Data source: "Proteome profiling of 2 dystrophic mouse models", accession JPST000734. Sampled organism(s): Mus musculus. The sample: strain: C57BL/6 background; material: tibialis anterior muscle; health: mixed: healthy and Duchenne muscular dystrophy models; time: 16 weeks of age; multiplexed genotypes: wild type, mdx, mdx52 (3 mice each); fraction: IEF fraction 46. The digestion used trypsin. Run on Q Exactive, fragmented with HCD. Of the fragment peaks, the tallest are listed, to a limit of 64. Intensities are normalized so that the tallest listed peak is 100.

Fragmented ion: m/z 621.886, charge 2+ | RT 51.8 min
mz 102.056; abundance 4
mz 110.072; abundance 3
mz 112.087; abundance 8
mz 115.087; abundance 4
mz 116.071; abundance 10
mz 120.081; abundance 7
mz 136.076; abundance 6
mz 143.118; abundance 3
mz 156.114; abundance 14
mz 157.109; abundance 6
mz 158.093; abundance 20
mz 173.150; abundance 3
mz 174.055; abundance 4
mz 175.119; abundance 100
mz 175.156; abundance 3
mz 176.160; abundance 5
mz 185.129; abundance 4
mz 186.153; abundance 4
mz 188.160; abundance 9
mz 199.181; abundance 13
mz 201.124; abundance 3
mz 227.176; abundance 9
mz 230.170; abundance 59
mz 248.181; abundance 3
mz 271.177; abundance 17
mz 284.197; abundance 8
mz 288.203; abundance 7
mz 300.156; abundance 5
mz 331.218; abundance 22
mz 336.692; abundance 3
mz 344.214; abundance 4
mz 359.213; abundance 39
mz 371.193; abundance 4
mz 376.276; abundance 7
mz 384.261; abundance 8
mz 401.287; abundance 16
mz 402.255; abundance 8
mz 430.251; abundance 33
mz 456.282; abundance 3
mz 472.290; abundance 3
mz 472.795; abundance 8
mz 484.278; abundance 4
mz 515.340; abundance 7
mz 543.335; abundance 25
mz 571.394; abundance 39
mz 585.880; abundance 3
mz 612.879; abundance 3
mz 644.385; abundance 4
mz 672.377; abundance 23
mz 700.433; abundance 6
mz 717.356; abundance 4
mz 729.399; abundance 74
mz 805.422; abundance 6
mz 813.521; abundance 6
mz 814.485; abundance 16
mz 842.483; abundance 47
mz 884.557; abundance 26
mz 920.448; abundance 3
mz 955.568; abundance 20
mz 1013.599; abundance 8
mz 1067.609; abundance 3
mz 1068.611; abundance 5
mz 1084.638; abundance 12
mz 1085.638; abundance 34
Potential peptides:
- (tmt)-EALEGILIR, probability 0.99
Theoretical neutral mass: 1241.7546 Da; Intensity explained: 78%; Bonds covered: 8 of 8; Species: Mus musculus; Residues whose order the peaks leave open: none
Ions assigned: 175.119 (y1) | 729.399 (b5) | 230.170 (whole tag) | 842.483 (b6) | 359.213 (b1) | 571.394 (y5) | 430.251 (b2) | 884.557 (y8) | 543.335 (b3) | 672.377 (b4) | 331.218 (a1) | 955.568 (b7) | 158.093 (y1-NH3) | 271.177 (y2-NH3) | 814.485 (a6) | 401.287 (y3) | 199.181 (int IL-CO) | 227.176 (int IL) | 384.261 (y3-NH3) | 402.255 (a2) | 112.087 (imm(R-NH3)) | 284.197 (int GIL) | 288.203 (y2) | 515.340 (a3) | 157.109 (y1-H2O) | 813.521 (y7) | 700.433 (y6) | 300.156 (int LEG) | 644.385 (a4) | 371.193 (int ALEG) | 102.056 (imm(E)) | 185.129 (int AL) | 612.879 (precursor-H2O++)